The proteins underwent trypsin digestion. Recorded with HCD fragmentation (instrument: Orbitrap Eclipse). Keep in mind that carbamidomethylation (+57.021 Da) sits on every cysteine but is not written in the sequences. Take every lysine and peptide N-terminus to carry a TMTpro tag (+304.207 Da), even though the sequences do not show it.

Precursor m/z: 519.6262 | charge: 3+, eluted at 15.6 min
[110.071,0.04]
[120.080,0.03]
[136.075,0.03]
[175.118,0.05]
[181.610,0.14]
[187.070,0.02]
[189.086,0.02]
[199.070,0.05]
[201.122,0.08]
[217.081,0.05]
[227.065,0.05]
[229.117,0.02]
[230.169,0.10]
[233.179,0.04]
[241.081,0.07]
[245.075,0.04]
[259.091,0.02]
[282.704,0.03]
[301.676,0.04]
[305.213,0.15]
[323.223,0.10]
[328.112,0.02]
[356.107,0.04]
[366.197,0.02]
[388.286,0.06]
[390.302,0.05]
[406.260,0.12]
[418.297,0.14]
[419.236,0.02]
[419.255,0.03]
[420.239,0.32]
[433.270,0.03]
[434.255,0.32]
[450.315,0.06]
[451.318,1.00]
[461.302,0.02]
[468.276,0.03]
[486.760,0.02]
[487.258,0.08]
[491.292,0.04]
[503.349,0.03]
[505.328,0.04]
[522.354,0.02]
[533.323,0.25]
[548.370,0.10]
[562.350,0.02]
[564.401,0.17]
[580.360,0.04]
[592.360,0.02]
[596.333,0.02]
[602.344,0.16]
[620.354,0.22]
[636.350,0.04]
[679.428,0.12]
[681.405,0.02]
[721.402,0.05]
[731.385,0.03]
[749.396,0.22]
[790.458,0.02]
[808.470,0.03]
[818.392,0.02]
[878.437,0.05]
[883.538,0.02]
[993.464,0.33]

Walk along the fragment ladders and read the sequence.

For the precursor at m/z 519.6262 in charge state 3+, the neutral mass is 1555.857 Da.

y ladder (C-terminus first), start = water + proton (19.018):
y1 451.318: +432.300 = K(+304.21)
y2 564.401: +113.083 = L/I
y3 679.428: +115.027 = D
y4 808.470: +129.042 = E
Subtracting the last y ion from MH+: 748.39 = residues not identified by this step

The b ions, taken from the N-terminus, build up from a proton (1.007):
b1 420.239: +419.232 = D with the terminal +304.21
b2 533.323: +113.084 = L/I
b3 620.354: +87.031 = S
b4 749.396: +129.042 = E
b5 878.437: +129.041 = E
b6 993.464: +115.027 = D
Last b -> MH+ - H2O (whole peptide): 545.39 = tentatively K(+304.21) + L/I, order unknown

Peptide match DISEEDIK; calc. mass 1555.859 Da. The ladders do not distinguish L from I.

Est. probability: 0.99
Ion assignments:
m/z 451.318: y(1)
m/z 993.464: b(6)
m/z 420.239: b(1)
m/z 533.323: b(2)
m/z 620.354: b(3)
m/z 749.396: b(4)
m/z 564.401: y(2)
m/z 602.344: b(3)-H2O
m/z 305.213: tag ion
m/z 679.428: y(3)
m/z 201.122: int. IS
m/z 241.081: int. EE-H2O
m/z 217.081: int. SE
m/z 199.070: int. SE-H2O
m/z 878.437: b(5)
m/z 227.065: int. ED-H2O
m/z 721.402: a(4)
m/z 245.075: int. ED
m/z 505.328: a(2)
m/z 808.470: y(4)
m/z 731.385: b(4)-H2O
m/z 282.704: y(2)^2
m/z 259.091: int. EE
m/z 790.458: y(4)-H2O
m/z 592.360: a(3)
m/z 229.117: int. DI
m/z 189.086: int. SE-CO